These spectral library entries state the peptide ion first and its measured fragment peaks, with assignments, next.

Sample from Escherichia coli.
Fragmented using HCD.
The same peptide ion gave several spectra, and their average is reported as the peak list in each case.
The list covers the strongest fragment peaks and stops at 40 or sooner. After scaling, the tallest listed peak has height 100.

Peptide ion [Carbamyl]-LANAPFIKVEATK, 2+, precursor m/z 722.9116
1032.615, 100.0% <y9>
129.103, 97.4% <a1>
157.098, 65.8% <b1>
516.812, 48.5% <y9++>
342.178, 47.7% <b3>
116.072, 32.8%
211.145, 32.3%
228.136, 32.3% <b2>
413.218, 29.4% <b4>
451.743, 28.8%
556.813, 28.2%
902.479, 27.5%
147.114, 27.3% <y1>
186.089, 26.0% <int. AN>
183.151, 24.6%
299.174, 22.5%
120.082, 21.2% <immonium F>
644.870, 18.4% <y12++>
110.072, 17.9%
199.182, 17.5%
707.642, 17.1%
326.212, 16.7%
263.140, 16.3%
496.315, 15.8%
701.422, 15.8%
707.977, 15.6%
1103.651, 15.3% <y10>
104.054, 15.1%
130.087, 15.1% <y1-NH3>
245.130, 14.7% <int. PF>
240.135, 14.2%
675.412, 13.5% <y6>
785.460, 13.4%
257.126, 13.1% <int. ANA>
175.120, 13.1%
500.271, 12.8%
714.421, 12.6% <int. PFIKVE>
227.177, 12.5%
227.104, 12.4%
136.077, 12.2%
P(correct): 99%

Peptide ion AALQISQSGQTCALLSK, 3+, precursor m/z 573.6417
735.400, 100.0% <y7>
178.313, 72.6%
129.101, 58.5% <y1-H2O>
136.074, 57.0%
157.132, 48.8%
1163.552, 44.0%
234.142, 43.6% <y2>
384.219, 41.3% <b4>
634.351, 41.3% <y6>
1007.508, 39.1% <y10>
256.163, 34.1% <b3>
235.142, 33.4%
120.079, 31.1%
659.338, 29.2% <y13-H2O++>
175.117, 28.4%
497.306, 28.1% <b5>
147.111, 26.5% <y1>
274.184, 25.6%
561.312, 25.2%
531.344, 24.5% <y5>
347.227, 24.3% <y3>
920.479, 22.7% <y9>
863.455, 19.3% <y8>
768.383, 18.9%
990.487, 18.8% <y10-NH3>
115.086, 18.3% <a2>
143.081, 16.9% <b2>
846.436, 16.8% <y8-NH3>
211.141, 16.5%
244.128, 16.4%
1116.542, 16.1%
804.387, 15.7%
559.282, 15.7% <y11-H2O++>
902.459, 14.5% <y9-H2O>
864.470, 14.4% <y8 M+1>
130.085, 14.2% <y1-NH3>
313.185, 13.4% <int. ALQ>
672.378, 13.0%
566.326, 13.0% <b6-H2O>
171.111, 12.5%
P(correct): 99%

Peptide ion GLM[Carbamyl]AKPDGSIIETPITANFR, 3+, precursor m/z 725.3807
818.458, 100.0% <y7>
344.184, 85.4% <int. IET>
583.328, 70.9%
227.104, 62.2%
183.151, 32.6%
608.322, 31.0% <y5>
1048.550, 27.3% <y9>
919.508, 26.9% <y8>
229.157, 25.6%
199.109, 25.5%
1013.515, 24.1% <b10>
211.146, 22.8%
798.353, 20.8%
664.384, 20.1%
855.396, 19.5%
777.471, 19.2%
213.126, 18.5%
175.120, 17.4% <y1>
455.268, 17.3%
854.895, 16.6%
212.105, 16.0%
617.245, 15.9%
215.141, 15.6%
286.178, 15.5% <int. ITA>
409.733, 15.0% <y7++>
721.408, 14.0% <y6>
214.120, 13.9%
298.142, 13.7%
1187.688, 13.4%
542.309, 13.2%
882.416, 12.9% <b9-H2O>
342.184, 12.6%
961.596, 12.4%
900.429, 12.3% <b9>
784.354, 11.7%
345.159, 11.4% <b3>
716.819, 11.1%
507.270, 10.8% <y4>
1030.541, 10.8% <y9-H2O>
235.110, 10.5%
P(correct): 99%